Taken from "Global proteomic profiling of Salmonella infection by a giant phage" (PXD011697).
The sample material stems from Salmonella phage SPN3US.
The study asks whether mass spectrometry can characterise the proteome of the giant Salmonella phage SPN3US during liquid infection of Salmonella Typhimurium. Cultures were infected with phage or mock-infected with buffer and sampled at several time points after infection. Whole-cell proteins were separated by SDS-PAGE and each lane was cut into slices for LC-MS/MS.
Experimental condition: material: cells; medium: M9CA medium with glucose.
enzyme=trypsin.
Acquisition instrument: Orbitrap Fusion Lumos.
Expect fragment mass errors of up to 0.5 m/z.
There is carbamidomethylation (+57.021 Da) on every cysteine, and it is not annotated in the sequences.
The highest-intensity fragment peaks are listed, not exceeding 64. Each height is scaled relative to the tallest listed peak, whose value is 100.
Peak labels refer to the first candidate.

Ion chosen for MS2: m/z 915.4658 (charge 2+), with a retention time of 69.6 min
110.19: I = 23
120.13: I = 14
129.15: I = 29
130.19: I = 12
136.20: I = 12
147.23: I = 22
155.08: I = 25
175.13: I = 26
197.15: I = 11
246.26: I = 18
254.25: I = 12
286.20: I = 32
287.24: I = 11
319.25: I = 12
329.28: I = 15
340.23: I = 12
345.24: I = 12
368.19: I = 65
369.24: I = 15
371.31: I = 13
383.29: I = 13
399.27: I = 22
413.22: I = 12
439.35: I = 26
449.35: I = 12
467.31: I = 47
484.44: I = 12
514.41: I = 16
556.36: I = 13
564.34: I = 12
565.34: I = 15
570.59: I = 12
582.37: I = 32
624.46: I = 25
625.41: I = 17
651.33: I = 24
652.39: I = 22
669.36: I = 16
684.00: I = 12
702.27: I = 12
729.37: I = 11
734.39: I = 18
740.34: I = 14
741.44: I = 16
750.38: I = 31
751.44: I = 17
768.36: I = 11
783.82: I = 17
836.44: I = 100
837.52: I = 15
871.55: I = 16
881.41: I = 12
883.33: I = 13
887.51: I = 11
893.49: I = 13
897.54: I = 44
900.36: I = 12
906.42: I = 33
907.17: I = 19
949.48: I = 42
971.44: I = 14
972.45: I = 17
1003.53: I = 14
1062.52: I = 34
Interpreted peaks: 147.23 = y1 +K, 624.46 = y5, 836.44 = y7 +PD, 949.48 = y8 +L, 1062.52 = y9 +I, 155.08 = b2 +[+26.0157]-AG, 254.25 = b3 +V, 368.19 = b4 +N, 467.31 = b5 +V, 582.37 = b6 +D, 669.36 = b7 +S, 768.36 = b8 +V, 129.15 = y1-H2O, 449.35 = b5-H2O, 564.34 = b6-H2O, 565.34 = b6-NH3, 651.33 = b7-H2O, 750.38 = b8-H2O, 340.23 = a4, 439.35 = a5, 906.42 = precursor-H2O++, 136.20 = immonium Y, 369.24 = b4 iso1, 837.52 = y7 iso1
Leading candidate: [+26.0157]-AGVNVDSVILPDGEQYK
Reliability: fairly high
Lower-ranked matches: none
Mods: an acetaldehyde adduct on the N-terminus; Precursor error: -2.0 ppm; Intensity explained: 51%; Cleavages seen: 11 of 16; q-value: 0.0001; Measured neutral mass: 1828.917 Da